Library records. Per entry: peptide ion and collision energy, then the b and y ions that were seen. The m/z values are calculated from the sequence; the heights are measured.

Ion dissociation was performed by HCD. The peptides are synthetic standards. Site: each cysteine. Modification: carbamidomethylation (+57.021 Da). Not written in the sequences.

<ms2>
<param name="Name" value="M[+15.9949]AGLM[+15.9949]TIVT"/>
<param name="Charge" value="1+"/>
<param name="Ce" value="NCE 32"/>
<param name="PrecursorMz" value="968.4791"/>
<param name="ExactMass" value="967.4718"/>
<Mz>219.080 276.101 389.185 433.266 536.221 637.268 750.352 821.444 849.421</Mz>
<height>71 67 100 6 47 31 21 8 7</height>
<assignment>"b2" "b3" "b4" "y4" "b5" "b6" "b7" "y8" "b8"</assignment>
</ms2>

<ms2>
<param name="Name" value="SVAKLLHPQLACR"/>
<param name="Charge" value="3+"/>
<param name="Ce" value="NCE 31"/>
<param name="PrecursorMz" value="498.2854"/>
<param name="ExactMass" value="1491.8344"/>
<Mz>175.119 187.108 258.145 260.139 324.168 335.150 372.695 375.237 386.240 406.187 441.224 487.793 497.766 499.324 519.271 544.335 554.308 579.853 612.408 618.356 647.329 653.874 703.408 744.382 749.467 881.441 994.525 1107.609</Mz>
<height>5 35 5 1 1 2 93 5 1 12 20 3 11 6 32 1 32 1 6 30 17 100 2 69 26 13 4 2</height>
<assignment>"y1" "b2" "b3" "y4++" "y5++" "y2" "y6++" "b7++" "b4" "y3" "y7++" "b9++" "y8++" "b5" "y4" "b10++" "y9++" "b11++" "b6" "y10++" "y5" "y11++" "y12++" "y6" "b7" "y7" "y8" "y9"</assignment>
</ms2>

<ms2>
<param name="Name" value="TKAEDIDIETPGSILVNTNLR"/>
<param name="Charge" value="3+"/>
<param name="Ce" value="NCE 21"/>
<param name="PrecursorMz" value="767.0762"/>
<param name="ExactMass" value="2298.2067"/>
<Mz>175.119 230.150 301.187 358.706 387.187 402.246 415.248 471.790 503.294 508.251 515.306 558.775 592.343 617.337 635.812 642.867 658.341 679.328 707.388 716.405 735.870 773.368 792.412 829.489 841.946 886.452 898.967 942.573 1015.494 1086.627 1116.542 1183.679 1357.648 1470.732</Mz>
<height>6 3 3 3 2 9 9 4 10 6 2 11 100 47 2 19 11 15 2 65 25 7 29 60 8 10 3 10 18 5 38 19 7 5</height>
<assignment>"y1" "b2" "b3" "y6++" "b7++" "y3" "y7++" "y8++" "y4" "b9++" "y9++" "b10++" "y11++" "y5" "b12++" "y12++" "b6" "b13++" "y13++" "y6" "b14++" "b7" "b15++" "y7" "b16++" "b8" "b17++" "y8" "b9" "y10" "b10" "y11" "b13" "b14"</assignment>
</ms2>

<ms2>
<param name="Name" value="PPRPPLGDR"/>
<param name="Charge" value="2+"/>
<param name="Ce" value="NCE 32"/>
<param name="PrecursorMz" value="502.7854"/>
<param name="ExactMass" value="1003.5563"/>
<Mz>175.119 195.113 327.682 351.214 405.733 454.259 654.357 830.452</Mz>
<height>100 4 8 26 32 26 74 65</height>
<assignment>"y1" "b2" "y6++" "b3" "y7++" "y8++" "y6" "b8"</assignment>
</ms2>